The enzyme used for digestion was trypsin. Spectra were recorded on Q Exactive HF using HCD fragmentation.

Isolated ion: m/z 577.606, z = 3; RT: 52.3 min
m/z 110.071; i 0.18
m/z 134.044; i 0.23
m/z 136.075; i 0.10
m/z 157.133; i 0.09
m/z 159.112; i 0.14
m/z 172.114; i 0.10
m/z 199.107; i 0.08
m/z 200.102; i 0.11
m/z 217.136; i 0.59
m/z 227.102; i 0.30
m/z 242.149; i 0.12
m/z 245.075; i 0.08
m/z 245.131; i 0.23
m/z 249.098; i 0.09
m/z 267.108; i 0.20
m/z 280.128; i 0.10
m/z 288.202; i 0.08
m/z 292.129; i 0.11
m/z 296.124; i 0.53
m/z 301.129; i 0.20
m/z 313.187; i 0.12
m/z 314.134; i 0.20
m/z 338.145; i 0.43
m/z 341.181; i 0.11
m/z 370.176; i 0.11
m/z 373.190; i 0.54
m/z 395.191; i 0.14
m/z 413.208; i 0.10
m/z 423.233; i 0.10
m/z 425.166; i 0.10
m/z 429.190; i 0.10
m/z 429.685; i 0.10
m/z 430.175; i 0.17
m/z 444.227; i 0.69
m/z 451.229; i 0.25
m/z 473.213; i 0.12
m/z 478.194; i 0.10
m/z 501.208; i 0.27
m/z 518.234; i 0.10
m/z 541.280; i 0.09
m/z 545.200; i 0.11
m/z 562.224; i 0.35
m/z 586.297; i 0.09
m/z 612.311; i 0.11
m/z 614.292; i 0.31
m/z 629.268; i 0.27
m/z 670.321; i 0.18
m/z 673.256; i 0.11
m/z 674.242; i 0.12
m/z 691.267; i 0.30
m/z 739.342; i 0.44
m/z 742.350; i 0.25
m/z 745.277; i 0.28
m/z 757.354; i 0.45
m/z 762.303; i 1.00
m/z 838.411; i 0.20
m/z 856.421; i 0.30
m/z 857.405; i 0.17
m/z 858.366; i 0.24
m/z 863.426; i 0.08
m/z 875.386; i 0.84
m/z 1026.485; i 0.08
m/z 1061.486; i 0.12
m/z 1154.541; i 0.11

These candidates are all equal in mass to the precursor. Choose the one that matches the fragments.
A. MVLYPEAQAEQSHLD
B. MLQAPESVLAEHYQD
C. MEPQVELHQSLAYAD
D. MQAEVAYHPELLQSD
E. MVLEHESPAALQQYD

Option: B; peptide: MLQAPESVLAEHYQD.

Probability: 99%
Interpreted peaks: imm. H 110.071; y1 134.044; imm. Y 136.075; int PE-CO 199.107; int QA 200.102; a2 217.136; int PE 227.102; int LQ 242.149; y2-NH3 245.075; b2 245.131; int EH-H2O 249.098; int EH 267.108; int YQ 292.129; int PES-H2O 296.124; int HY 301.129; int LQA 313.187; int PES 314.134; int AEH 338.145; b3 373.190; y3 425.166; y7-H2O²⁺ 429.190; y7-NH3²⁺ 429.685; b4 444.227; int LAEH 451.229; int AEHY 501.208; b5 541.280; y4-NH3 545.200; y4 562.224; b6 670.321; y5-H2O 673.256; y5-NH3 674.242; y5 691.267; b7-H2O 739.342; y6-NH3 745.277; b7 757.354; y6 762.303; b8-H2O 838.411; b8 856.421; y7-NH3 858.366; y7 875.386; y9 1061.486